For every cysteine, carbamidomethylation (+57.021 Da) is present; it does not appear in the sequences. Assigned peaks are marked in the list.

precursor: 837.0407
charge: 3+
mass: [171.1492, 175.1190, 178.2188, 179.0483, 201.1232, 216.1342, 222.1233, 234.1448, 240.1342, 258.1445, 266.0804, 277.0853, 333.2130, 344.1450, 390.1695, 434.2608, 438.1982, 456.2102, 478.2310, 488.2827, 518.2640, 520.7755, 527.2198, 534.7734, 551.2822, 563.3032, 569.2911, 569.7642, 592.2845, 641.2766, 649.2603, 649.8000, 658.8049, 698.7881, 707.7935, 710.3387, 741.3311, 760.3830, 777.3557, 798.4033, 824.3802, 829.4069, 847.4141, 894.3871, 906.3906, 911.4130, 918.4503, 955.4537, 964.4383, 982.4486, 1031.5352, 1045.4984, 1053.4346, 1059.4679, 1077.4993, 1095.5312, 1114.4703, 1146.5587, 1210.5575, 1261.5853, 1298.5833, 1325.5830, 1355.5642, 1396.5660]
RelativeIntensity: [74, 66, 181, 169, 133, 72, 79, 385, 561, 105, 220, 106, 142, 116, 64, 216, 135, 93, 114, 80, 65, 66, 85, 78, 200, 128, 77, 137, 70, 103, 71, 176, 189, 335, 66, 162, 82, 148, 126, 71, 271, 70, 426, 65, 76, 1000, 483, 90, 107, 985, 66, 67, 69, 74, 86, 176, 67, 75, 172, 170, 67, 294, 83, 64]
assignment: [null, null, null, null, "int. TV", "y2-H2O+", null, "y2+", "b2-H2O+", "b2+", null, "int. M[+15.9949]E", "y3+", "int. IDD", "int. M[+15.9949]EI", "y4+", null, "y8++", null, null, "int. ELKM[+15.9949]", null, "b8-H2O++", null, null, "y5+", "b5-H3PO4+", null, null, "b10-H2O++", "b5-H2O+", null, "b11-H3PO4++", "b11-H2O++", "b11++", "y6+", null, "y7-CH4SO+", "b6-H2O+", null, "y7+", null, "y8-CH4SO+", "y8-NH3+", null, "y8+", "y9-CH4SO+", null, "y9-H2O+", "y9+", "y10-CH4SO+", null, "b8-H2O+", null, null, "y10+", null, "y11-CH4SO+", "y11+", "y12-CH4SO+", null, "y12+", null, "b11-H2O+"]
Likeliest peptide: EKS[+79.9663]ELKM[+15.9949]EIDDLASNM[+15.9949]ETVSK
Certainty: 0.99
PTMs: phosphorylation on S3, oxidation on M7 and oxidation on M16; Intensity explained: 75%; Backbone bonds with an ion: 12 of 20; Taxon: Mus musculus; Order taken from the database: E1-K2, S3-I9, S20-K21

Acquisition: Sample species: Mus musculus. Muscle lysed in 8 M urea, trypsin digested; phosphopeptides enriched by Fe(III)-IMAC; unmodified peptides TMT10plex or TMTpro 16plex labelled and high-pH fractionated; nanoLC C18 DDA HCD on Q Exactive HF or Orbitrap Fusion Lumos.